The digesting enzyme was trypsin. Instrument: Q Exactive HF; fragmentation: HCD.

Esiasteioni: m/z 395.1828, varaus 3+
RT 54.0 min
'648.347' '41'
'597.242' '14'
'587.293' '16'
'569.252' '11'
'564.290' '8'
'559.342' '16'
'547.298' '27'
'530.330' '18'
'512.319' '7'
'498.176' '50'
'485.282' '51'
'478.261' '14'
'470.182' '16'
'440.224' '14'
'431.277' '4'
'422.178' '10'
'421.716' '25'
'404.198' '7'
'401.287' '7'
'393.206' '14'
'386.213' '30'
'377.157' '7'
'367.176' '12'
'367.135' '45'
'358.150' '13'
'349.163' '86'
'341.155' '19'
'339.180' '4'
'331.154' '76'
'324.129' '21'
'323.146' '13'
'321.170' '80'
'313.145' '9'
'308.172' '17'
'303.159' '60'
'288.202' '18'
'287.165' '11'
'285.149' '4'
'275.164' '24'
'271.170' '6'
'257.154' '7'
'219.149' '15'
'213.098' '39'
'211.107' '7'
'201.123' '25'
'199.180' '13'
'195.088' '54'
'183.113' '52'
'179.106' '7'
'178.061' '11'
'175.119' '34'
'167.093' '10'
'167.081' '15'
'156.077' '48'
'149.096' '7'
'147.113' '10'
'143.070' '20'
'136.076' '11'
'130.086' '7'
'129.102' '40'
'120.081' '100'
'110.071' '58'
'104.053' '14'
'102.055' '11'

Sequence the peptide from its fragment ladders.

Precursor record: m/z 395.1828 | charge 3+ | neutral mass 1182.527 Da.

The y ladder begins at 19.018 (water plus a proton) and is read from the C-terminus:
y1 156.077: +137.059 = H
y2 213.098: +57.021 = G
y3 341.155: +128.057 = Q
y4 440.224: +99.069 = V
y5 587.293: +147.069 = F
Whole peptide (MH+) minus the last y ion: 596.24 = a gap (residues unknown)

b-ion ladder, read starting at the N-terminus, from a single proton (1.007):
b2 195.088: +194.081 = a gap that could be G + H
b4 367.135: +172.047 = a gap that could be D + G
b5 498.176: +131.041 = M
b6 597.242: +99.066 = V

Together the steps give [194.081 Da][172.047 Da]MVFVQGH, with each open stretch written as its mass.

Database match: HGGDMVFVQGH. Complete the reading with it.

194.081 = HG (calculated 194.080)
172.047 = GD (calculated 172.048)
Peptide mass: 1182.524 Da (calculated).

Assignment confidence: confident
Fragment matches: {"y1": 156.077, "y2": 213.098, "y3": 341.155, "y4": 440.224, "y5": 587.293, "b2": 195.088, "b4": 367.135, "b5": 498.176, "b6": 597.242, "y3-H2O": 323.146, "y3-NH3": 324.129, "a2": 167.093, "a5": 470.182, "a6": 569.252, "M immonium": 104.053, "H immonium": 110.071, "F immonium": 120.081}